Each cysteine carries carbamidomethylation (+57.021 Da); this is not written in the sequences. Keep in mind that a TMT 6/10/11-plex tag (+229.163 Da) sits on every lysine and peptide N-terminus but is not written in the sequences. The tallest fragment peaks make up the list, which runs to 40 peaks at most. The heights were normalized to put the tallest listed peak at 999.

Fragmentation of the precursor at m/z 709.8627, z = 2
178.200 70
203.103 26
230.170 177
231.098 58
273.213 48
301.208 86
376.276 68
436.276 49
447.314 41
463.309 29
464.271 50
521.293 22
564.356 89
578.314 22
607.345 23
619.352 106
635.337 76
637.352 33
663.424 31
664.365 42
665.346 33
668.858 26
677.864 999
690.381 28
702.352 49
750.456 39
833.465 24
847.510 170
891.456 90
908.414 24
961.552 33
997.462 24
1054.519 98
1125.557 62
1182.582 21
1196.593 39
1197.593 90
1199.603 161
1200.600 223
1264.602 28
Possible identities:
* AYGGSM(+15.99)CAK	fairly high, 90%
Chemical formula: C54[13C]8H101N13[15N]2O18S2 | Theoretical neutral mass: 1417.7100 Da | Mass error: +0.6 ppm | Intensity explained: 56% | Bonds covered: 8 of 8 | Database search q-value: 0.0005 | Protein match: Large ribosomal subunit protein eL34 (Rpl34, Q9D1R9) | Residues: 77-85
Ions assigned:
178.200 70 n/a
203.103 26 n/a
230.170 177 intact tag
231.098 58 n/a
273.213 48 a1
301.208 86 b1
376.276 68 y1
436.276 49 a2
447.314 41 y2
463.309 29 n/a
464.271 50 b2
521.293 22 b3
564.356 89 n/a
578.314 22 b4
607.345 23 y3
619.352 106 n/a
635.337 76 n/a
637.352 33 a5
663.424 31 n/a
664.365 42 n/a
665.346 33 b5
668.858 26 n/a
677.864 999 prec-CH4SO^2+
690.381 28 y4-CH4SO
702.352 49 n/a
750.456 39 n/a
833.465 24 n/a
847.510 170 n/a
891.456 90 y7-CH4SO
908.414 24 b7-CH4SO
961.552 33 n/a
997.462 24 n/a
1054.519 98 y8-CH4SO
1125.557 62 n/a
1182.582 21 n/a
1196.593 39 n/a
1197.593 90 n/a
1199.603 161 n/a
1200.600 223 n/a
1264.602 28 n/a

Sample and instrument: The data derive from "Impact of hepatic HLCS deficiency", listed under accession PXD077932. Origin (species): Mus musculus. Digestion protease: trypsin. Data were collected with HCD fragmentation on Orbitrap Fusion Lumos.